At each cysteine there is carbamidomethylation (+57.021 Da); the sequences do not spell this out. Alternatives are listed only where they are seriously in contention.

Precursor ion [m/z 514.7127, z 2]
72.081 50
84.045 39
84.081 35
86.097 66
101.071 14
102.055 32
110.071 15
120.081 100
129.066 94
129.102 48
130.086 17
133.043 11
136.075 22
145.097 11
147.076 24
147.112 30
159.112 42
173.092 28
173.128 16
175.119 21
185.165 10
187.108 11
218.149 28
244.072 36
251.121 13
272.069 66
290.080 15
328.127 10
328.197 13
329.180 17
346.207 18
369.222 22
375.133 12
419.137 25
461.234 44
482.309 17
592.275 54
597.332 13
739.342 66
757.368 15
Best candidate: ECFMDQAK
Assignment confidence: secure
Other possibilities: none close
Formula: C42H65N11O15S2
Theoretical neutral mass: 1027.4103 Da
Error: +0.5 ppm
Share of listed intensity explained: 56%
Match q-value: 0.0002
Neutral mass: 1027.411 Da
Residues whose order the peaks leave open: E1-C2
Fragment ions:
147.112,y1
218.149,y2
346.207,y3
461.234,y4
592.275,y5
739.342,y6
290.080,b2
129.102,y1-H2O
130.086,y1-NH3
328.197,y3-H2O
329.180,y3-NH3
272.069,b2-H2O
419.137,b3-H2O
102.055,a1
375.133,internal-MDQ
84.045,E-H2O immonium
84.081,K-NH3 immonium
101.071,Q immonium
120.081,F immonium
133.043,C(cam) immonium

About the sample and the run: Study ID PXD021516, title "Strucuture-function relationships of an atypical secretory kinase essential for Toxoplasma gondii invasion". The sample under study is from Toxoplasma gondii GT1. Protease used: trypsin. MS/MS acquired on Q Exactive Plus.